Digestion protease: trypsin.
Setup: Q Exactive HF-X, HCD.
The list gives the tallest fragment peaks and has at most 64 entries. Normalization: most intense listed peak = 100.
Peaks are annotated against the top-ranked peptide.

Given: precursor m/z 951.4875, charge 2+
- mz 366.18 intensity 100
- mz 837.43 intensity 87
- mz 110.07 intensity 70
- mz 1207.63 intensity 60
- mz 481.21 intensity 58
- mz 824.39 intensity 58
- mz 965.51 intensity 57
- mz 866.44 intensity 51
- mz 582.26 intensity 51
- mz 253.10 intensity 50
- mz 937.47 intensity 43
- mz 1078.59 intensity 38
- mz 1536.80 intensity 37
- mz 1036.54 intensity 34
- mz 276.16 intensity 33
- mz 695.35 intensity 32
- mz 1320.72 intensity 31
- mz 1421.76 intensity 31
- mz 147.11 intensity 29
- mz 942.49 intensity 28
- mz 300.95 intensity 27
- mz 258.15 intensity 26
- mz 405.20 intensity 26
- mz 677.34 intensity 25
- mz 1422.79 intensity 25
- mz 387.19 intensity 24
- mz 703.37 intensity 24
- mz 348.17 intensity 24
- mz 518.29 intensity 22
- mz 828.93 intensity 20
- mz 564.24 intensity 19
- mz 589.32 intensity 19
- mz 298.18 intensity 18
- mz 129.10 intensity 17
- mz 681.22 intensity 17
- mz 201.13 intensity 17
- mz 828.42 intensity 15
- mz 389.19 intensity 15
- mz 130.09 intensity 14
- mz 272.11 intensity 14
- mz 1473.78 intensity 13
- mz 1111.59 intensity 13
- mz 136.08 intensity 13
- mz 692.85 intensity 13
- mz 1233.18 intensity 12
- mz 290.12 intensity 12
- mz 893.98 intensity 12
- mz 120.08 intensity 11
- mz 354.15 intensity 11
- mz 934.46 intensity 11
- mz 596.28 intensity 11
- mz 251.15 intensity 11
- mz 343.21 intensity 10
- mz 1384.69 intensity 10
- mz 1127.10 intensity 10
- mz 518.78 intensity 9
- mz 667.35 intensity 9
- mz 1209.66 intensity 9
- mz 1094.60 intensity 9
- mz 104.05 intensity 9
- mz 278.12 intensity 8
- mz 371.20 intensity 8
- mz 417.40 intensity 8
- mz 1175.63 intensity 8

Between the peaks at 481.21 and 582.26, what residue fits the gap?
The gap comes to 101.05. The residue that fits is threonine (T), residue mass 101.05.

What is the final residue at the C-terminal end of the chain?
Lysine [K].

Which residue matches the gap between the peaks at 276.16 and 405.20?
Difference 129.04, in line with glutamate (E) (residue mass 129.04).

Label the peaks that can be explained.
b3	366.18
y14(2+)	837.43
imm(H)	110.07
y10	1207.63
b4	481.21
b7	824.39
y8	965.51
y7	866.44
b5	582.26
HD internal	253.10
b8	937.47
y9	1078.59
y13	1536.80
b9	1036.54
y2	276.16
b6	695.35
y11	1320.72
y12	1421.76
y1	147.11
prec-H2O(2+)	942.49
y2-H2O	258.15
y3	405.20
b6-H2O	677.34
y3-H2O	387.19
y6	703.37
b3-H2O	348.17
y4	518.29
y14-H2O(2+) iso1	828.93
b5-H2O	564.24
y5	589.32
y1-H2O	129.10
a2	201.13
y14-H2O(2+)	828.42
y1-NH3	130.09
imm(Y)	136.08
b12(2+)	692.85
y15(2+)	893.98
HDT internal	354.15
IH internal	251.15
b12	1384.69
b9(2+)	518.78
a6	667.35
YN internal	278.12

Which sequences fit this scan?
DIHDTLEIVYNALEEK [almost certain]

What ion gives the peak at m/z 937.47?
The ion observed at m/z 937.47 is b8. It represents the first 8 residues (DIHDTLEI), charge 1+.

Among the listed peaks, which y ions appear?
y1, y2, y3, y4, y5, y6, y7, y8, y9, y10, y11, y12, y13, y14 and y15.

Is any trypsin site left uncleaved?
None were missed.

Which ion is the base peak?
mz=366.18; ion=b3; description=the first 3 residues (DIH), charge 1+